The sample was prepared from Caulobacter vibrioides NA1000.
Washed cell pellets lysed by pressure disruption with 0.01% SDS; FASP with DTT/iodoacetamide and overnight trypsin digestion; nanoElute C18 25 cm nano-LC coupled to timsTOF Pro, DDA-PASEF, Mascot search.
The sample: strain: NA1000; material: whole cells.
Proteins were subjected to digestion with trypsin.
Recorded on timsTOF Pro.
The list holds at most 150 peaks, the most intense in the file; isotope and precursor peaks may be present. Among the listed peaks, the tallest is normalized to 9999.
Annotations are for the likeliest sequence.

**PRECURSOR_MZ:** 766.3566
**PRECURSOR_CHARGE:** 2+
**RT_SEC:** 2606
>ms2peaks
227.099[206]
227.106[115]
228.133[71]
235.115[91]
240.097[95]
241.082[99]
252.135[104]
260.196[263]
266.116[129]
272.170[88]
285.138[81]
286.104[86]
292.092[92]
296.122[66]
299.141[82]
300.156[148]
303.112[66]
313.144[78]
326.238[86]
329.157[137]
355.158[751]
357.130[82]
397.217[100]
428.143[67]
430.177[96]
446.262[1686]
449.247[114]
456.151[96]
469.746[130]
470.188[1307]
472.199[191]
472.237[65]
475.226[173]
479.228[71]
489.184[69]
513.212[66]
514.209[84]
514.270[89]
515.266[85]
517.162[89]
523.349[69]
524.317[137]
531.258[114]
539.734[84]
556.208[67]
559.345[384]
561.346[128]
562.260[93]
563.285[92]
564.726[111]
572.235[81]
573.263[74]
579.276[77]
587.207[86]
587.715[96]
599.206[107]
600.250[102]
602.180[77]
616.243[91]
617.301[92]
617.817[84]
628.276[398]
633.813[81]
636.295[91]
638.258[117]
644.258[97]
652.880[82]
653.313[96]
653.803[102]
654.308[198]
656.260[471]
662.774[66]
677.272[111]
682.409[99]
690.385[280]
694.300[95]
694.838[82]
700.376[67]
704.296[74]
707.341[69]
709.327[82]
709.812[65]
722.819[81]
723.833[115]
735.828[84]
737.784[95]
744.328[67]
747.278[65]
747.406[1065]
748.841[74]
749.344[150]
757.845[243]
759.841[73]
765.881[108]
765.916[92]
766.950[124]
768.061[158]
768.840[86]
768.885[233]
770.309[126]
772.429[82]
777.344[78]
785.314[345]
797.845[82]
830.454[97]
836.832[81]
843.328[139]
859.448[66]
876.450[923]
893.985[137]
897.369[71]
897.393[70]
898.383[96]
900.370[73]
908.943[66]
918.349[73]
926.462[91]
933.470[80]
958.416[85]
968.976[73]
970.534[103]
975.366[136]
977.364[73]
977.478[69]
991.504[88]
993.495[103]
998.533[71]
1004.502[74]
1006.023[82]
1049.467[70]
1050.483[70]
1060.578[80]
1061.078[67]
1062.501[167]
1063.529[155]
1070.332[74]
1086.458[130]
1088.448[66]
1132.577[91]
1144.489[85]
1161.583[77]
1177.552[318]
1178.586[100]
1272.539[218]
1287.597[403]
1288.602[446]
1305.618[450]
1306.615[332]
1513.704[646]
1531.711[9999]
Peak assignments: 260.196 is y2 +LK | 446.262 is y4 +GE | 559.345 is y5 +I | 690.385 is y6 +M | 747.406 is y7 +G | 876.450 is y8 +E | 1177.552 is y10 +DW | 1305.618 is y11 +Q | 653.313 is y11++ | 227.106 is b2 +PE | 355.158 is b3 +Q | 470.188 is b4 +D | 656.260 is b5 +W | 785.314 is b6 +E | 1086.458 is b9 +GMI | 1272.539 is b11 +GE | 1287.597 is y11-H2O | 1288.602 is y11-NH3 | 709.327 is y12-NH3++ | 638.258 is b5-H2O | 628.276 is a5 | 757.845 is precursor-NH3++ | 1531.711 is precursor | 300.156 is int(IGE) | 1306.615 is y11 13C
Likeliest peptide: PEQDWEGMIGELK
Reliability: 99%
Mods: none
Calculated mass: 1530.7024 Da
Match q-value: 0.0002
Observed mass: 1530.699 Da
Termini: one end was not made by the enzyme
Order not shown by the fragments: P1-E2, G10-E11, L12-K13